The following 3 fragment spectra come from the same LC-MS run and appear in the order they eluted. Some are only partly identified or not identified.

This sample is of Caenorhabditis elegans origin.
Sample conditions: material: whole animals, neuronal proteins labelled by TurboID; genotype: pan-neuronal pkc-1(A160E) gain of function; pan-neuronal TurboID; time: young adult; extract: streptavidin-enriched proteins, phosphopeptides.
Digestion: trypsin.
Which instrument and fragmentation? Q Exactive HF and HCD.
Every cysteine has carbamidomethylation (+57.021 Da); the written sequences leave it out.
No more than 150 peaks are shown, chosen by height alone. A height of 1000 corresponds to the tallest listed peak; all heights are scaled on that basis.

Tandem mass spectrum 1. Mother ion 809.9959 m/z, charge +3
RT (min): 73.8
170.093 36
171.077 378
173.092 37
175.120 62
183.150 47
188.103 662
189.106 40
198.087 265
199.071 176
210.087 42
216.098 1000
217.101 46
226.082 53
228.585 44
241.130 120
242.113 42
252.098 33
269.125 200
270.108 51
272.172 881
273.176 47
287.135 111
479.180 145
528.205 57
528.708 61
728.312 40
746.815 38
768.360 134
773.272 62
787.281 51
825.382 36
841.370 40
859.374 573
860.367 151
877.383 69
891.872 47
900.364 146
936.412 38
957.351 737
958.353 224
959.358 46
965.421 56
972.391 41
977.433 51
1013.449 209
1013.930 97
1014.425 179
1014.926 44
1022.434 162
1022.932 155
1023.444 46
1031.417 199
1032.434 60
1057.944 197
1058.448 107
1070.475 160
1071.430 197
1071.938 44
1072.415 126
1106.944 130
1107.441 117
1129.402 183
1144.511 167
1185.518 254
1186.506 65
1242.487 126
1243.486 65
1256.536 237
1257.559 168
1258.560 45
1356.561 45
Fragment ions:
175.120,y1
272.172,y2
773.272,y6
957.351,y8
479.180,y8 2+
1129.402,y10
1242.487,y11
746.815,y13 2+
1013.930,y19 2+
1071.430,y20 2+
1106.944,y21 2+
216.098,b2
287.135,b3
1186.506,b12
859.374,y8-H3PO4
1031.417,y10-H3PO4
1144.511,y11-H3PO4
936.412,y18-H3PO4 2+
1022.434,y20-H3PO4 2+
1057.944,y21-H3PO4 2+
198.087,b2-H2O
199.071,b2-NH3
269.125,b3-H2O
270.108,b3-NH3
528.205,b6-H2O
188.103,a2
173.092,internal TA
189.106,a2 M+1
217.101,b2 M+1
273.176,y2 M+1
958.353,y8 M+1
959.358,y8 M+2
1014.425,y19 2+ M+1
1014.926,y19 2+ M+2
1022.932,y20-H3PO4 2+ M+1
1058.448,y21-H3PO4 2+ M+1
1071.938,y20 2+ M+1
1107.441,y21 2+ M+1
1243.486,y11 M+1
Possible identities:
#1 NTAN[Deamidated]GSTSSDHLLGDPSS[Phospho]SCSPR, 85%
Monoisotopic mass: 2426.9646 Da; Explained intensity: 72%; Taxon: Caenorhabditis elegans; Observed mass: 2426.966 Da

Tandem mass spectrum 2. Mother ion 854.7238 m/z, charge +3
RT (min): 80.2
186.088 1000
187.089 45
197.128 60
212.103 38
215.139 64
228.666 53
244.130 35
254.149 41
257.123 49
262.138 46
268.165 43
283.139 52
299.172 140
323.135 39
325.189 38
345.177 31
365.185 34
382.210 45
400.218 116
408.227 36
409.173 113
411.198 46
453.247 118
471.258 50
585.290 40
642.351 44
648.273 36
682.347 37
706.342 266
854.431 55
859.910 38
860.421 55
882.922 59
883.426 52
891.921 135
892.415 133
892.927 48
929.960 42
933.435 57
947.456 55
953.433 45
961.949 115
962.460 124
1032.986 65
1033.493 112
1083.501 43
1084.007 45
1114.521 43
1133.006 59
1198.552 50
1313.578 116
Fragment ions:
262.138,y2
409.173,y3
706.342,y6
947.456,y9
1198.552,y12
1313.578,y13
891.921,y18 2+
186.088,b2
299.172,b3
400.218,b4
471.258,b5
244.130,y2-H2O
345.177,y3-CH4SO
882.922,y18-H2O 2+
933.435,y19-H3PO4 2+
961.949,y20-H3PO4 2+
1032.986,y22-H3PO4 2+
1083.501,y23-H3PO4 2+
382.210,b4-H2O
453.247,b5-H2O
682.347,b8-H3PO4
197.128,internal IT-H2O
212.103,internal GPG
215.139,internal IT
585.290,internal PTGTLN[Deamidated]
187.089,b2 M+1
883.426,y18-H2O 2+ M+1
892.415,y18 2+ M+1
1033.493,y22-H3PO4 2+ M+1
1084.007,y23-H3PO4 2+ M+1
Possible identities:
#1 GQITAAGT[Phospho]PTGTLN[Deamidated]GHGPGSPSIM[Oxidation]DK, 90%
Monoisotopic mass: 2561.1469 Da; Explained intensity: 76%; Taxon: Caenorhabditis elegans; Observed mass: 2561.150 Da

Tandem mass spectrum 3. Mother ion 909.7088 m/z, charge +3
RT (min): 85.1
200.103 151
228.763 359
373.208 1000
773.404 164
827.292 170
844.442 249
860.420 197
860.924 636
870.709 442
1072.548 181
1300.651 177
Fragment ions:
373.208,y3
773.404,y7
844.442,y8
1072.548,y10
1300.651,y12
200.103,b2
Possible identities:
#1 QAGGGCGCSHASAGS[Phospho]PMDIAVATEPEK isolated at M+2, 40%
#2 QAGGGCGCSHAS[Phospho]AGSPMDIAVATEPEK isolated at M+2, 10%
#3 QAGGGCGCS[Phospho]HASAGSPMDIAVATEPEK isolated at M+2, 10%
Positional isomers that this scan does not fully resolve.
Observed mass: 2726.105 Da (M+2 peak)